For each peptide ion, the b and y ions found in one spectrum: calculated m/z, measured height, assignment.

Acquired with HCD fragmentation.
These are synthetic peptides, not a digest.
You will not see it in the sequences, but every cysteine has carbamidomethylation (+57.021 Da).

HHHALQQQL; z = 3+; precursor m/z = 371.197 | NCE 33
    m=132.102 h=449 (y1)
    m=206.596 h=316 (b3++)
    m=242.114 h=854 (b4++)
    m=275.125 h=840 (b2)
    m=298.656 h=748 (b5++)
    m=362.686 h=1000 (b6++)
    m=412.184 h=544 (b3)
    m=426.715 h=228 (b7++)
    m=483.221 h=748 (b4)
    m=596.305 h=673 (b5)
    m=724.364 h=198 (b6)

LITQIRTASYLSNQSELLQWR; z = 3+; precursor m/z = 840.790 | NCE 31
    m=175.119 h=728 (y1)
    m=227.175 h=461 (b2)
    m=328.223 h=95 (b3)
    m=358.216 h=71 (y5++)
    m=361.198 h=574 (y2)
    m=456.282 h=115 (b4)
    m=489.257 h=473 (y3)
    m=602.341 h=615 (y4)
    m=715.425 h=527 (y5)
    m=795.436 h=96 (b14++)
    m=812.410 h=75 (y13++)
    m=844.468 h=514 (y6)
    m=897.552 h=93 (b8)
    m=931.500 h=1000 (y7)
    m=984.584 h=326 (b9)
    m=1033.045 h=130 (y17++)
    m=1059.558 h=287 (y8)
    m=1173.601 h=201 (y9)
    m=1347.763 h=132 (b12)
    m=1373.717 h=70 (y11)

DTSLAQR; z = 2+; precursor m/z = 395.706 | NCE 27
    m=175.119 h=200 (y1)
    m=217.082 h=172 (b2)
    m=244.153 h=9 (y4++)
    m=287.669 h=23 (y5++)
    m=303.178 h=103 (y2)
    m=304.114 h=23 (b3)
    m=374.215 h=634 (y3)
    m=487.299 h=351 (y4)
    m=574.331 h=1000 (y5)

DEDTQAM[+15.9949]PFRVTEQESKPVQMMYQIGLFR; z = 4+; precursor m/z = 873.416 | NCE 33
    m=175.119 h=479 (y1)
    m=245.077 h=1000 (b2)
    m=322.187 h=175 (y2)
    m=360.104 h=539 (b3)
    m=435.271 h=116 (y3)
    m=461.151 h=333 (b4)
    m=492.293 h=842 (y4)
    m=605.377 h=529 (y5)
    m=733.436 h=408 (y6)
    m=741.883 h=237 (y12++)
    m=849.447 h=162 (y14++)
    m=895.461 h=212 (y22+++)
    m=896.499 h=979 (y7)
    m=944.473 h=192 (y23+++)
    m=1027.539 h=411 (y8)
    m=1158.580 h=575 (y9)
    m=1286.638 h=328 (y10)
    m=1482.760 h=806 (y12)

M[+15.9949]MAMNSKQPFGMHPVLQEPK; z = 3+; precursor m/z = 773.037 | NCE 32
    m=147.113 h=323 (y1)
    m=187.108 h=46 (y3++)
    m=244.166 h=987 (y2)
    m=279.083 h=398 (b2)
    m=350.120 h=511 (b3)
    m=405.740 h=115 (y7++)
    m=474.269 h=121 (y8++)
    m=501.267 h=110 (y4)
    m=614.351 h=99 (y5)
    m=690.361 h=293 (y12++)
    m=810.472 h=1000 (y7)
    m=861.953 h=165 (y15++)
    m=918.975 h=142 (y16++)
    m=947.531 h=126 (y8)
    m=984.495 h=152 (y17++)
    m=1020.014 h=282 (y18++)
    m=1135.593 h=190 (y10)
    m=1379.714 h=409 (y12)

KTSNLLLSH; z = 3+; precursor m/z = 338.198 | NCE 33
    m=156.077 h=1000 (y1)
    m=230.150 h=30 (b2)
    m=243.109 h=414 (y2)
    m=356.193 h=172 (y3)
    m=431.225 h=101 (b4)
    m=469.277 h=36 (y4)
    m=544.309 h=82 (b5)

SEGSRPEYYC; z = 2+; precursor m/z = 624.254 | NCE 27
    m=179.048 h=1000 (y1)
    m=217.082 h=207 (b2)
    m=274.103 h=35 (b3)
    m=342.112 h=510 (y2)
    m=453.701 h=74 (b8++)
    m=505.175 h=48 (y3)
    m=517.237 h=180 (b5)
    m=535.233 h=81 (b9++)
    m=731.271 h=89 (y5)
    m=743.332 h=214 (b7)
    m=887.372 h=46 (y6)
    m=906.395 h=773 (b8)
    m=974.404 h=45 (y7)
    m=1031.425 h=493 (y8)
    m=1069.458 h=857 (b9)
    m=1160.468 h=23 (y9)

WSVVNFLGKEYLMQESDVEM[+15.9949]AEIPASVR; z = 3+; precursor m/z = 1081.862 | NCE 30
    m=175.119 h=75 (y1)
    m=274.119 h=46 (b2)
    m=361.219 h=42 (y3)
    m=373.187 h=60 (b3)
    m=432.257 h=41 (y4)
    m=472.255 h=41 (b4)
    m=529.309 h=1000 (y5)
    m=642.393 h=226 (y6)
    m=733.367 h=27 (b6)
    m=771.436 h=140 (y7)
    m=842.473 h=179 (y8)
    m=912.953 h=39 (b15++)
    m=989.508 h=135 (y9)
    m=1063.517 h=71 (b18++)
    m=1107.009 h=50 (y19++)
    m=1118.551 h=199 (y10)
    m=1160.610 h=43 (b10)
    m=1199.567 h=67 (y21++)
    m=1217.620 h=65 (y11)
    m=1323.673 h=51 (b11)
    m=1332.646 h=64 (y12)
    m=1419.678 h=96 (y13)
    m=1567.798 h=74 (b13)